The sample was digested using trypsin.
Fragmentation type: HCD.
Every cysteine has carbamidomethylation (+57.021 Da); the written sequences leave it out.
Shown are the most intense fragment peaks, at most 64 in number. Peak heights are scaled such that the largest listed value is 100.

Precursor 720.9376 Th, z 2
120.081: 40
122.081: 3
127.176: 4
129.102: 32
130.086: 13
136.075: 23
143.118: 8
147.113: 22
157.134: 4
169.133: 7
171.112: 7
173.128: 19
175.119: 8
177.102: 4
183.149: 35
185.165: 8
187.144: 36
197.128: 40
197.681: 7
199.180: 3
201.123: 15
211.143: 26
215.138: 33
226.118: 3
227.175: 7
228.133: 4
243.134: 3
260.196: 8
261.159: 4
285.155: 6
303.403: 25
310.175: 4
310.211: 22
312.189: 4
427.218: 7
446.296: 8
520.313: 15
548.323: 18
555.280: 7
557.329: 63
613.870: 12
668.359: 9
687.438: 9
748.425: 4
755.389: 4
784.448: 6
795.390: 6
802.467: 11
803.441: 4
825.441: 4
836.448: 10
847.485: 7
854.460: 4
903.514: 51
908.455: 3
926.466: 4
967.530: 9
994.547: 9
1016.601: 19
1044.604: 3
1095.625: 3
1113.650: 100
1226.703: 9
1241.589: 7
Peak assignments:
| m/z | ion |
|---|---|
| 147.113 | y1 |
| 260.196 | y2 |
| 446.296 | y4 |
| 687.438 | y6 |
| 802.467 | y7 |
| 903.514 | y8 |
| 1016.601 | y9 |
| 1113.650 | y10 |
| 557.329 | y10²⁺ |
| 613.870 | y11²⁺ |
| 215.138 | b2 |
| 129.102 | y1-H2O |
| 130.086 | y1-NH3 |
| 784.448 | y7-H2O |
| 548.323 | y10-H2O²⁺ |
| 197.128 | b2-H2O |
| 310.211 | b3-H2O |
| 187.144 | a2 |
| 173.128 | IS-CO internal |
| 183.149 | LP-CO internal |
| 201.123 | IS internal |
| 211.143 | LP internal |
| 312.189 | TLP internal |
| 427.218 | PLTD internal |
| 555.280 | PLTDQ internal |
| 668.359 | PLTDQI internal |
Matches:
  LTLPLTDQISVIK (99%)
Modifications: none
Formula: C66H117N15O20
Calculated monoisotopic mass: 1439.8599 Da
Mass error: +0.5 ppm
Matched intensity: 69%
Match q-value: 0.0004